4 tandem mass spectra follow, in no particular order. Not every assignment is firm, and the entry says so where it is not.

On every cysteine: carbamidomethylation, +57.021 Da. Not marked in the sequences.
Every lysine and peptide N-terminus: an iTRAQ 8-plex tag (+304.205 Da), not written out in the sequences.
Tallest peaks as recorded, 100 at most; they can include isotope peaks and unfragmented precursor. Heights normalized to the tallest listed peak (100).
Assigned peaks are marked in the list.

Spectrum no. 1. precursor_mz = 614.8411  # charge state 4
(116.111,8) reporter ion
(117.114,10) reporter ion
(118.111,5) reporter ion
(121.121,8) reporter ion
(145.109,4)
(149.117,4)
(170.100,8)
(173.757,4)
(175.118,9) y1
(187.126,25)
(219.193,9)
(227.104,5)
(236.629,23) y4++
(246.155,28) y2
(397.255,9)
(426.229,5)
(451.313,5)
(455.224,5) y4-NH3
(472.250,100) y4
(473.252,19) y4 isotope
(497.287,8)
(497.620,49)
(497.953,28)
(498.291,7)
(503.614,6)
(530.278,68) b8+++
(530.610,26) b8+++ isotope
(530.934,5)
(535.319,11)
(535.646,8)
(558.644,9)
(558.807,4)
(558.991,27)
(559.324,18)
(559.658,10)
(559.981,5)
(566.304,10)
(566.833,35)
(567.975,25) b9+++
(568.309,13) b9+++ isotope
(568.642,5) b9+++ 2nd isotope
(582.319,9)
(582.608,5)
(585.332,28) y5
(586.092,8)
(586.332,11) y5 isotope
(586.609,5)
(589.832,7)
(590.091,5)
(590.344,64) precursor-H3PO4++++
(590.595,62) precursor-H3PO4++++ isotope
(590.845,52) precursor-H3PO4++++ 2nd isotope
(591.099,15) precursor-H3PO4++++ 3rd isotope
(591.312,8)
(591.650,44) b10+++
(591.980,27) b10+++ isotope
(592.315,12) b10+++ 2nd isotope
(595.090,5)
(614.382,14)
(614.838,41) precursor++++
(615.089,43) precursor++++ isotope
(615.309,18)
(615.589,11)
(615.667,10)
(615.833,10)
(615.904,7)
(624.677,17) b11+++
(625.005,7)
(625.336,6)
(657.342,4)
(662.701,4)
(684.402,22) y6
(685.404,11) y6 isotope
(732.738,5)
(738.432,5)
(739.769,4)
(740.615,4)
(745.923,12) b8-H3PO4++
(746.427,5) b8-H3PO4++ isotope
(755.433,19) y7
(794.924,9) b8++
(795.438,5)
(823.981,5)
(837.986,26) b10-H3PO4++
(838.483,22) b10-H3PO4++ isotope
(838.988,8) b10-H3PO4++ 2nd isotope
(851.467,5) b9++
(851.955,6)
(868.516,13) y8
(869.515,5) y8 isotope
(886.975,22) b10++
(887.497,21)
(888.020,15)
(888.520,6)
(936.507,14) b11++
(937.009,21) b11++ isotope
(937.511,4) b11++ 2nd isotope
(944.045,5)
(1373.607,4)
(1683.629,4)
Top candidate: LRKNS[+79.9663]EGDIAVIPEAR (high)
Molecular formula: C89[13C]14H179N30[15N]2O34P | Theoretical neutral mass: 2455.3409 Da | Error: -2.3 ppm | Explained intensity: 64% | Source protein: UBC core domain-containing protein (PHATRDRAFT_48512, B7G7I5) | Location: 460-475 | Species: Phaeodactylum tricornutum | Neutral mass: 2455.335 Da

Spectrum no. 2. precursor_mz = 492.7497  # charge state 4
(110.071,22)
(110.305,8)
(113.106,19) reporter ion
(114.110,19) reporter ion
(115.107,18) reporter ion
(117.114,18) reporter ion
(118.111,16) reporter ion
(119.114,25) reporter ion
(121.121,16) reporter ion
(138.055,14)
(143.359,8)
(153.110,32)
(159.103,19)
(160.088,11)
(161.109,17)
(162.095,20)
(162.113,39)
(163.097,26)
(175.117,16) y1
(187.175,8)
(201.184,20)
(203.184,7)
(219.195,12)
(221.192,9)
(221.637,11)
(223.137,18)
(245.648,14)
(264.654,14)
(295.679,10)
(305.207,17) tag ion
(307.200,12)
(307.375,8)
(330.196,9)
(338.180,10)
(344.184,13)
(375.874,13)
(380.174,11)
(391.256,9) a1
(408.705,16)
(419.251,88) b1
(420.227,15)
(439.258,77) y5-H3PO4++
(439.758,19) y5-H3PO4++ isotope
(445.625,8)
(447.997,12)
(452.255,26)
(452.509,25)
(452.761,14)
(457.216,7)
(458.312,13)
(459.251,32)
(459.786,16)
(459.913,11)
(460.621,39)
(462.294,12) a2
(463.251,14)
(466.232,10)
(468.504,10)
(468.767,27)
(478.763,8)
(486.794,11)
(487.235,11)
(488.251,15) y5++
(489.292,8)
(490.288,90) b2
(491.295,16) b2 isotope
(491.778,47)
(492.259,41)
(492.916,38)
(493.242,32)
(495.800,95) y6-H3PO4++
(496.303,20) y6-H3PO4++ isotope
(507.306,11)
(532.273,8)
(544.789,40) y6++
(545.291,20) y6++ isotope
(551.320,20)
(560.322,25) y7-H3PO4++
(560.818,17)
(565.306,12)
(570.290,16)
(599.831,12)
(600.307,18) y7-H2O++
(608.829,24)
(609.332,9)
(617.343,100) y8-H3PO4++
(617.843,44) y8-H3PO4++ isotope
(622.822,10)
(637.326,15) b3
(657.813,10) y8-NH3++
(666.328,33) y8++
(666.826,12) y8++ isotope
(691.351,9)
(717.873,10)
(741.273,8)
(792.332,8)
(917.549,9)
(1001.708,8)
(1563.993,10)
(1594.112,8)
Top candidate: NAM[+15.9949]NEINS[+79.9663]SKR (moderate) or NAM[+15.9949]NEINSS[+79.9663]KR (very low)
Source protein: Uncharacterized protein (PTTT1_LOCUS53804, A0A8J9U042) | Location: 4-14 | Species: Phaeodactylum tricornutum | Neutral mass: 1966.970 Da

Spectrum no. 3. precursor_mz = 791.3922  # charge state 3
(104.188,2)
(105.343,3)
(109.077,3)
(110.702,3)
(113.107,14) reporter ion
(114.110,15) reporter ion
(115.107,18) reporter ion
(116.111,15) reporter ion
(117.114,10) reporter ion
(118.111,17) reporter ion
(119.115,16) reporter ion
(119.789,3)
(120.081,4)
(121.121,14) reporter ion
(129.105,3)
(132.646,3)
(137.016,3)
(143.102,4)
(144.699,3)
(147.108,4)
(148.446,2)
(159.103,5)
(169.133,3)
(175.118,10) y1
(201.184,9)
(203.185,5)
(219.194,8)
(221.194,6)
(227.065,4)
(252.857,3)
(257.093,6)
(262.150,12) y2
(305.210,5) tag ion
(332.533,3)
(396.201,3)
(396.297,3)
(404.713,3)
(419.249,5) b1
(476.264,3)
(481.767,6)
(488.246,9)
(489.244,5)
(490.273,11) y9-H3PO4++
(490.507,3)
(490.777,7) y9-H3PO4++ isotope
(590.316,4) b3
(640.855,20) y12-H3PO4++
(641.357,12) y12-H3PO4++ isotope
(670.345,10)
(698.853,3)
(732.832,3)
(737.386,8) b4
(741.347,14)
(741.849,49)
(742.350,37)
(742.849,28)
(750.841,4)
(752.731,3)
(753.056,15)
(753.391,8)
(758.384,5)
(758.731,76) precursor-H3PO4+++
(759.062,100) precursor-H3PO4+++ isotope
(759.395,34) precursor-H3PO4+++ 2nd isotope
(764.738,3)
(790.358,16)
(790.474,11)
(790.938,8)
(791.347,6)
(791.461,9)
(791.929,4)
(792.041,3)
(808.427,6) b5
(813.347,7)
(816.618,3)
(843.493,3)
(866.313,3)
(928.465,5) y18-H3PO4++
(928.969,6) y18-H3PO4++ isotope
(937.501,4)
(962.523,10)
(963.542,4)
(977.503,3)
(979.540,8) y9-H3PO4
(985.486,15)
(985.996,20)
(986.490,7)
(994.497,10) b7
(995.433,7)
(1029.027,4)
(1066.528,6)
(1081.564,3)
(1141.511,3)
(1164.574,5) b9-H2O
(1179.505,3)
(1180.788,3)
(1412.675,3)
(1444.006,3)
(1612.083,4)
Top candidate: NGNFAADSTLPS[+79.9663]AVRPQSR (moderate) or NGNFAADSTLPSAVRPQS[+79.9663]R (very low)
Source protein: Uncharacterized protein (PTTT1_LOCUS54689, A0A8J9TPJ5) | Location: 462-480 | Species: Phaeodactylum tricornutum | Neutral mass: 2371.155 Da

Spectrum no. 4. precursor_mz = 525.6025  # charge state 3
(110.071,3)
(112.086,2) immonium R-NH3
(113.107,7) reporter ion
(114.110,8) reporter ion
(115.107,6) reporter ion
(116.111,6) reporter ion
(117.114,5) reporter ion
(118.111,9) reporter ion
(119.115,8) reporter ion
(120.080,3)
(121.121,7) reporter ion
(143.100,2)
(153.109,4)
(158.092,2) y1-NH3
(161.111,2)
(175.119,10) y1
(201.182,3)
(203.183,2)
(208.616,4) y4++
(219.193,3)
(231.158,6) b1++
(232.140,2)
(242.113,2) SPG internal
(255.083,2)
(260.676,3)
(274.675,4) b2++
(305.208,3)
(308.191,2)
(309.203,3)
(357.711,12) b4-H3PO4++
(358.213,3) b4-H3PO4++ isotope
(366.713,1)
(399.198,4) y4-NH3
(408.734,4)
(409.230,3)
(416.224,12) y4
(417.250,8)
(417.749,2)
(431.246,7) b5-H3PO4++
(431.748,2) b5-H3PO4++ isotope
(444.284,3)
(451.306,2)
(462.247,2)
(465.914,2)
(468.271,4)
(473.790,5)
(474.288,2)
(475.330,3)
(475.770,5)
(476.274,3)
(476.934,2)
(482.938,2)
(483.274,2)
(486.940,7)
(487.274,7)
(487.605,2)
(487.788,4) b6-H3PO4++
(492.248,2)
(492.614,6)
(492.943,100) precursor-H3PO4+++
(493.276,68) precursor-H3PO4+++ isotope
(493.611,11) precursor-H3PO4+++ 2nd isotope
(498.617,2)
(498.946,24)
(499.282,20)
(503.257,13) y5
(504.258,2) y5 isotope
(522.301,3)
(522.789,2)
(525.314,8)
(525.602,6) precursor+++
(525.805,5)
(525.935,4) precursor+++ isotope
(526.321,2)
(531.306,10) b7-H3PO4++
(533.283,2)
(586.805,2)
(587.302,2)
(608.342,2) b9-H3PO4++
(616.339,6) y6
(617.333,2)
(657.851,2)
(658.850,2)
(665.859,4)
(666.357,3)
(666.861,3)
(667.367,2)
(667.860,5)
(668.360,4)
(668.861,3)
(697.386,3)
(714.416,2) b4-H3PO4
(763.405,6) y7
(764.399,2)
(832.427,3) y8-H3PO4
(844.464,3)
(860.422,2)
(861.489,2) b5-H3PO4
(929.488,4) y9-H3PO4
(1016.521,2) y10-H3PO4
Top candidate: RSPS[+79.9663]FISPGSR (very high)
Molecular formula: C58[13C]7H108N20[15N]O22P | Theoretical neutral mass: 1573.7921 Da | Error: -4.1 ppm | Explained intensity: 63% | Source protein: FAD-binding FR-type domain-containing protein (PHATRDRAFT_43649, B7FSZ9) | Location: 227-237 | Species: Phaeodactylum tricornutum | Neutral mass: 1573.786 Da

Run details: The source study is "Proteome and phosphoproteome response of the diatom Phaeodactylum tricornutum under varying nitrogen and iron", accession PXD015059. Sample origin: Phaeodactylum tricornutum. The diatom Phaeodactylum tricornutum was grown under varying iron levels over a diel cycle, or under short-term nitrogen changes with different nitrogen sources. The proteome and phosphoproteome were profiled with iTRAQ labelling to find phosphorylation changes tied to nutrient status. Proteolytic enzyme: trypsin. Data acquired on LTQ Orbitrap Velos.